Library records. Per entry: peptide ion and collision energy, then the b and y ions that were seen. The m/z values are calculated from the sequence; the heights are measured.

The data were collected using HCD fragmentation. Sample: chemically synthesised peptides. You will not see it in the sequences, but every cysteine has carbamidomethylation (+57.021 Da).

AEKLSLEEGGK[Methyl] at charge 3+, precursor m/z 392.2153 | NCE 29
161.128 22 "y1", 201.087 16 "b2",
218.150 22 "y2", 275.171 100 "y3",
329.182 2 "b3", 404.214 91 "y4",
423.732 14 "y8 2+", 442.266 7 "b4",
487.779 15 "y9 2+", 529.298 36 "b5",
533.257 64 "y5", 642.382 16 "b6",
646.341 10 "y6", 733.373 31 "y7",
771.425 2 "b7", 846.457 20 "y8"

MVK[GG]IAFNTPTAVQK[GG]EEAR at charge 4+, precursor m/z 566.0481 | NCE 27
175.119 2 "y1", 188.103 1 "y3 2+",
231.116 10 "b2", 246.156 7 "y2",
329.191 1 "b5 2+", 373.693 4 "y5 2+",
375.199 7 "y3", 414.886 13 "y10 3+",
437.723 4 "y6 2+", 448.569 2 "y11 3+",
459.747 2 "b7 2+", 473.254 6 "b3",
487.257 6 "y7 2+", 504.241 15 "y4",
510.271 7 "b8 2+", 522.775 5 "y8 2+",
573.299 9 "y9 2+", 586.338 4 "b4",
621.826 100 "y10 2+", 657.375 9 "b5",
672.349 18 "y11 2+", 677.692 6 "y16 3+",
710.715 3 "y17 3+", 729.371 5 "y12 2+",
746.379 14 "y5", 802.905 2 "y13 2+",
804.444 7 "b6", 838.424 3 "y14 2+",
874.438 14 "y6", 918.487 5 "b7",
973.506 7 "y7", 1019.534 2 "b8",
1044.543 7 "y8", 1145.591 4 "y9",
1242.644 3 "y10"

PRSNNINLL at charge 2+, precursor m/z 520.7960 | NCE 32
132.102 10 "y1", 245.186 17 "y2",
254.161 4 "b2", 285.143 20 "b5 2+",
341.685 13 "b6 2+", 359.229 1 "y3",
398.707 17 "b7 2+", 455.236 15 "b4",
569.279 79 "b5", 682.363 37 "b6",
796.406 100 "b7", 909.490 11 "b8"

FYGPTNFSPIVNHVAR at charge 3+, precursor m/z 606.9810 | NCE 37
175.119 16 "y1", 241.645 6 "y4 2+",
246.156 16 "y2", 298.667 4 "y5 2+",
311.139 15 "b2", 345.224 16 "y3",
348.201 6 "y6 2+", 368.160 6 "b3",
404.743 4 "y7 2+", 453.269 43 "y8 2+",
482.283 24 "y4", 496.785 18 "y9 2+",
570.320 3 "y10 2+", 596.326 47 "y5",
677.865 2 "y12 2+", 680.304 2 "b6",
695.395 48 "y6", 808.479 14 "y7",
905.532 100 "y8", 992.564 45 "y9",
1139.632 14 "y10", 1253.675 7 "y11",
1354.723 5 "y12"